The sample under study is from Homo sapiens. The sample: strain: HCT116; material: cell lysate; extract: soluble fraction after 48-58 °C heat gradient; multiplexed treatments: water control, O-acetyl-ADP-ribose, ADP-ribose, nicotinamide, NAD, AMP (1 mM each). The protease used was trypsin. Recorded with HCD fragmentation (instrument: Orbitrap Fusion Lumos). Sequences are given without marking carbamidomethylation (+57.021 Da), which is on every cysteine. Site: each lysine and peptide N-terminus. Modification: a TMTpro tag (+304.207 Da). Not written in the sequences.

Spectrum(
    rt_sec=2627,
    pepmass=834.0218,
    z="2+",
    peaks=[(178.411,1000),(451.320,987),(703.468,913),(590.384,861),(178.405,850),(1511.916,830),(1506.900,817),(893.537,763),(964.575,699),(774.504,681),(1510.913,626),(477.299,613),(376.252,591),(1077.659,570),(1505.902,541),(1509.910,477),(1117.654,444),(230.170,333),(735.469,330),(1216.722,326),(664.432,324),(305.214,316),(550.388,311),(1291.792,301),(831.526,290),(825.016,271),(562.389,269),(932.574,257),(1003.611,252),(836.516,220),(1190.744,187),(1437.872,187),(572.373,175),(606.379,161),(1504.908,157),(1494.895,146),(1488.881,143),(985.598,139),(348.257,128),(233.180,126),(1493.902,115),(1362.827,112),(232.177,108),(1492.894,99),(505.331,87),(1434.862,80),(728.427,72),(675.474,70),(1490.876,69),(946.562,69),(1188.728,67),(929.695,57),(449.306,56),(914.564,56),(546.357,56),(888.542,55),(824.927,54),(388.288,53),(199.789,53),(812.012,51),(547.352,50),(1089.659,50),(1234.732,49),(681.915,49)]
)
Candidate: ATILAGTANVK (secure)
PTMs: only the fixed ones; Precursor error: +1.0 ppm; Explained intensity: 60%; Backbone bonds with an ion: 10 of 10; Protein: Golgin subfamily A member 5 (GOLGA5, Q8TBA6); Location: 75-85; Precursor neutral mass: 1666.029 Da; Residues whose order the peaks leave open: none
What each peak is: cleaved tag (305.214), a1 (348.257), b1 (376.252), a2 (449.306), y1 (451.320), b2 (477.299), y2 (550.388), a3 (562.389), b3-H2O (572.373), b3 (590.384), y3 (664.432), a4 (675.474), b4 (703.468), y4 (735.469), b5 (774.504), precursor-H2O(2+) (825.016), b6 (831.526), y5 (836.516), y6 (893.537), b7-H2O (914.564), b7 (932.574), y7-H2O (946.562), y7 (964.575), b8-H2O (985.598), b8 (1003.611), y8 (1077.659), a9 (1089.659), b9 (1117.654), a10 (1188.728), y9 (1190.744), b10 (1216.722), y10 (1291.792)